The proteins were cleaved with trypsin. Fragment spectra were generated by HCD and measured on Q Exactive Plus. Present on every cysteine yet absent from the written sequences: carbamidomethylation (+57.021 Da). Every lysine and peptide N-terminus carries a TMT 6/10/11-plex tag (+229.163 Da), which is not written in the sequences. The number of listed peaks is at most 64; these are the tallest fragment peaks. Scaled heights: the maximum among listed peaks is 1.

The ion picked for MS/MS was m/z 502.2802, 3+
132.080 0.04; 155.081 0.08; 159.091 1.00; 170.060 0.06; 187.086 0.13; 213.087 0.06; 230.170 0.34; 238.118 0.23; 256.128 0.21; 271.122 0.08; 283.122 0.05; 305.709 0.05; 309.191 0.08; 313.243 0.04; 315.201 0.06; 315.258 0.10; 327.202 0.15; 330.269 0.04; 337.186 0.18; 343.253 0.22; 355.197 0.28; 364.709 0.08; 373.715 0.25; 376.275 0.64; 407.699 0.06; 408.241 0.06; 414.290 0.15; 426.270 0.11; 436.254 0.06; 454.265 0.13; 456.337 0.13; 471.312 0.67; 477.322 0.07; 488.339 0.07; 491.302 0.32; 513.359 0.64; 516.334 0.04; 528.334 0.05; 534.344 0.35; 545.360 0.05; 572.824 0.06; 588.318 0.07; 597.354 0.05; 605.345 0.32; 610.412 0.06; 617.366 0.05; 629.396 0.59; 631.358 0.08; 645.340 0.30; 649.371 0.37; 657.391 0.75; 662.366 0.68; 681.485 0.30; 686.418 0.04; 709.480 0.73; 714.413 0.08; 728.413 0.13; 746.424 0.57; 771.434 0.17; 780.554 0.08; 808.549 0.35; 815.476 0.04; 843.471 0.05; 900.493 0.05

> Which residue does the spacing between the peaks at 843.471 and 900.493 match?
A residue mass of 57.021, that of glycine (G), matches the observed gap of 57.022.

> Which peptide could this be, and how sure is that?
LAGWWGNDK
Estimated confidence: very high
Alternatives: none found

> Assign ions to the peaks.
  159.091 imm W
  230.170 cleaved tag
  315.258 a1+
  343.253 b1+
  376.275 y1+
  414.290 b2+
  471.312 b3+
  491.302 y2+
  588.318 y3-NH3+
  605.345 y3+
  629.396 a4+
  645.340 y4-NH3+
  657.391 b4+
  662.366 y4+
  815.476 a5+
  843.471 b5+
  900.493 b6+

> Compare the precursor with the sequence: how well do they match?
Theoretical m/z 502.2819; mass error -3.5 ppm.

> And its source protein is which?
Kynureninase (BNA5, G0S6V5, Chaetomium thermophilum), residues 318 to 326.

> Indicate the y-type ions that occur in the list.
y1, y2, y3 and y4.